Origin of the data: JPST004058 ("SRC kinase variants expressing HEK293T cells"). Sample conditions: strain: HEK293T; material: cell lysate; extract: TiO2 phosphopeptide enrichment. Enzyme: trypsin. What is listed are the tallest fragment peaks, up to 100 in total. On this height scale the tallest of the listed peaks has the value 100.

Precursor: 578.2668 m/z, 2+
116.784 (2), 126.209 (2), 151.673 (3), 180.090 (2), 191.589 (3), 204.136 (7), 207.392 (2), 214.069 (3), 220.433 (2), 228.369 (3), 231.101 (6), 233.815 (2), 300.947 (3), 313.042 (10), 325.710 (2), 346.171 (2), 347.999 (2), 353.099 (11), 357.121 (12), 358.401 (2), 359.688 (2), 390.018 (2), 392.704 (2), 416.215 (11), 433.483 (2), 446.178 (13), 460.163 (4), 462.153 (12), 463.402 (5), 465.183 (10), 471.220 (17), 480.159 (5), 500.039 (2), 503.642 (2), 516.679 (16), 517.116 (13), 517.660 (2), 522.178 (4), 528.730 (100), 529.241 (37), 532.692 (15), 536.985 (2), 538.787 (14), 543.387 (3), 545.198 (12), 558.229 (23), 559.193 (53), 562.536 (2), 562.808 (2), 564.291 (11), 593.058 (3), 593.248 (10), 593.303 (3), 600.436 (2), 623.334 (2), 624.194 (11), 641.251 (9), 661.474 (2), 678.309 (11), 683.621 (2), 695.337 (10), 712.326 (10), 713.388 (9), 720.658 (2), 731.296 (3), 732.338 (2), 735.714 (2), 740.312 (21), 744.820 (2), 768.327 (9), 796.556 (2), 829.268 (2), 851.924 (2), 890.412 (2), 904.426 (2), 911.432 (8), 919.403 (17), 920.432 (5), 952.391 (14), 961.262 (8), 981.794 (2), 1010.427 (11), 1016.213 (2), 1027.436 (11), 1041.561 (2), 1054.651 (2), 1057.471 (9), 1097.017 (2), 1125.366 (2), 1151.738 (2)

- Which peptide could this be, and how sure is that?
  VHY(ph)LFPDGK (confident)

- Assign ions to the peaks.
  m/z 204.136: y2
m/z 416.215: y4
m/z 462.153: b3-H2O
m/z 480.159: b3
m/z 528.730: y8²⁺
m/z 593.248: b4
m/z 641.251: HY(ph)LF internal
m/z 712.326: a5
m/z 740.312: b5
m/z 919.403: y7
m/z 952.391: b7